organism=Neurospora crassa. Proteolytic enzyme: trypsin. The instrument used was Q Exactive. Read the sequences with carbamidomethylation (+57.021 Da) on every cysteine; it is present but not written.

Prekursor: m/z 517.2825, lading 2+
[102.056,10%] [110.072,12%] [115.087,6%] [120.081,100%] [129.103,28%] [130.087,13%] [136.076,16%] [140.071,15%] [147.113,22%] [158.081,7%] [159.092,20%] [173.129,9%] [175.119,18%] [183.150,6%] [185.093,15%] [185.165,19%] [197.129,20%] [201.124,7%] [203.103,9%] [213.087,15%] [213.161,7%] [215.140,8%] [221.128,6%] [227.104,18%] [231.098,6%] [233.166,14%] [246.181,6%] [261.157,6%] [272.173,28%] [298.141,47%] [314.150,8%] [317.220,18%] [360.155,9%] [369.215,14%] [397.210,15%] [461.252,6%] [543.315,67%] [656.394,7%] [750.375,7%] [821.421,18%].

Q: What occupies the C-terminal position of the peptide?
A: Lysine, K.

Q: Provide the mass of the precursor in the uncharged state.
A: 1032.550 Da, where the mass equals 2 times (m/z − 1.00728).

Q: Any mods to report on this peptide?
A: No, none to report.

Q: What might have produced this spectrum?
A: ETFIPEAVK [confident, 99%]

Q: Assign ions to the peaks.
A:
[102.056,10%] [a1] [110.072,12%] [none] [115.087,6%] [none] [120.081,100%] [imm. F] [129.103,28%] [y1-H2O] [130.087,13%] [y1-NH3] [136.076,16%] [none] [140.071,15%] [none] [147.113,22%] [y1] [158.081,7%] [none] [159.092,20%] [none] [173.129,9%] [none] [175.119,18%] [none] [183.150,6%] [none] [185.093,15%] [none] [185.165,19%] [none] [197.129,20%] [none] [201.124,7%] [none] [203.103,9%] [a2] [213.087,15%] [b2-H2O] [213.161,7%] [none] [215.140,8%] [none] [221.128,6%] [none] [227.104,18%] [int. PE] [231.098,6%] [b2] [233.166,14%] [none] [246.181,6%] [y2] [261.157,6%] [none] [272.173,28%] [none] [298.141,47%] [int. PEA] [314.150,8%] [none] [317.220,18%] [y3] [360.155,9%] [b3-H2O] [369.215,14%] [none] [397.210,15%] [int. PEAV] [461.252,6%] [none] [543.315,67%] [y5] [656.394,7%] [y6] [750.375,7%] [none] [821.421,18%] [none].

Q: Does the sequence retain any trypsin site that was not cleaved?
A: Missed sites: 0.